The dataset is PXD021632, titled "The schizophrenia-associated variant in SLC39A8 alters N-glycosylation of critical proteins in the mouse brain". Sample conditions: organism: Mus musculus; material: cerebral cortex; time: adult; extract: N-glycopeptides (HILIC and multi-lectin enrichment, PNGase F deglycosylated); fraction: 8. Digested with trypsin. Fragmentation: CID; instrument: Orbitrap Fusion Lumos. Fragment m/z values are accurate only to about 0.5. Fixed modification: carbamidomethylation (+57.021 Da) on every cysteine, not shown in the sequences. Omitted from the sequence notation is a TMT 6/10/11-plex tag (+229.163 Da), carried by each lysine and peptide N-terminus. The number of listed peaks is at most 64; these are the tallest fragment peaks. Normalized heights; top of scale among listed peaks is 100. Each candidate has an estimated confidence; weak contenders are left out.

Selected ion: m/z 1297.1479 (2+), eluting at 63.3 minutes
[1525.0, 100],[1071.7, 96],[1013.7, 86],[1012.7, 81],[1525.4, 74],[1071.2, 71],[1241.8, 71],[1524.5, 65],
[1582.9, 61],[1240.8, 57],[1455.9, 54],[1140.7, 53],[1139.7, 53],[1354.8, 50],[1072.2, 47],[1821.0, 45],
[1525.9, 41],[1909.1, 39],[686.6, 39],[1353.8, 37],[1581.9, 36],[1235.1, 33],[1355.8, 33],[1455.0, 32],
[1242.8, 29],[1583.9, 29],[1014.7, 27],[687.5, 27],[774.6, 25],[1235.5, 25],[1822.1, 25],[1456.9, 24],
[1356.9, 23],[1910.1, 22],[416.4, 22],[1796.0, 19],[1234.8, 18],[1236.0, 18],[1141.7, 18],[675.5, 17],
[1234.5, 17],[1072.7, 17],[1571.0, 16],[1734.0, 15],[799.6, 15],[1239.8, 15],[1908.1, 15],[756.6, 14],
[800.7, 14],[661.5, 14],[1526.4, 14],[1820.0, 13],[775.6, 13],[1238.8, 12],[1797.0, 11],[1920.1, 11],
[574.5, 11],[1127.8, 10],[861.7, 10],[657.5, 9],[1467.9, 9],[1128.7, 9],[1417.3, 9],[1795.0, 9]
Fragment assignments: {"y5": 686.6, "y6 +L": 799.6, "y8 +NV": 1012.7, "y9 +D": 1127.8, "y10 +L": 1240.8, "y11 +D": 1355.8, "y12 +V": 1455.0, "y15 +SYD": 1820.0, "b2 +AD": 416.4, "b4 +SA": 574.5, "b5 +T": 675.5, "b6 +V": 774.6, "b7 +S": 861.7, "b9 +YD": 1139.7, "b10 +V": 1238.8, "b11 +D": 1353.8, "b13 +LD": 1581.9, "b15 +NV": 1795.0, "b16 +L": 1908.1, "b5-18": 657.5, "b6-18": 756.6, "b6 isotope": 775.6, "y11 isotope": 1356.9}
Putative peptide: ADSATVSYDVDLDNVLPEWVR [secure, 99%]
Bond coverage: 12 of 20
Cleavage: one end was not made by the enzyme